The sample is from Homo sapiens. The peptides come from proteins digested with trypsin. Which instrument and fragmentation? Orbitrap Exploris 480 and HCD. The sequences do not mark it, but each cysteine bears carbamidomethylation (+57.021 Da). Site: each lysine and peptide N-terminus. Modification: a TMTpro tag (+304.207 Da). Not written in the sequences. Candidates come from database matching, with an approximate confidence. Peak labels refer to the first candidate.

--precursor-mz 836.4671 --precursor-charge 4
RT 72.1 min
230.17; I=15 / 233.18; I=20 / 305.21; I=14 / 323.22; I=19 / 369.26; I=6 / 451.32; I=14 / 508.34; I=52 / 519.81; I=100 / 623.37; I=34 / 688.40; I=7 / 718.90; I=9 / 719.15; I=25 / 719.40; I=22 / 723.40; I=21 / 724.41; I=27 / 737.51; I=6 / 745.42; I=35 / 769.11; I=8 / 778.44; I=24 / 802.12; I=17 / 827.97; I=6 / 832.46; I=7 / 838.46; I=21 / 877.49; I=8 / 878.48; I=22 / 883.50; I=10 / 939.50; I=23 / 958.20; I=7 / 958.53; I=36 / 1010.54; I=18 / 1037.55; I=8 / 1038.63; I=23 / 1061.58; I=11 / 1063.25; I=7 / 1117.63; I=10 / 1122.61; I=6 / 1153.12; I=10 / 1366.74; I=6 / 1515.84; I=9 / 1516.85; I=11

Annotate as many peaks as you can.
y1 451.32, y2 508.34, y3 623.37, y4 724.41, y5 838.46, y6 939.50, y7 1010.54, y16 2+ 1153.12, b1 737.51, b1 2+ 369.26, b3 1038.63, b3 2+ 519.81, b9 3+ 688.40, b11 2+ 1117.63, b11 3+ 745.42, b12 3+ 778.44, b13 3+ 802.12, whole tag 305.21

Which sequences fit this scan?
KWDPYKQGFGNVATNTDGK
Estimated confidence: 99%

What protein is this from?
Fibrinogen beta chain (FGB, P02675), residues 295 to 313.

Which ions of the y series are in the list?
y1, y2, y3, y4, y5, y6, y7 and y16.

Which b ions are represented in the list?
b1, b3, b9, b11, b12 and b13.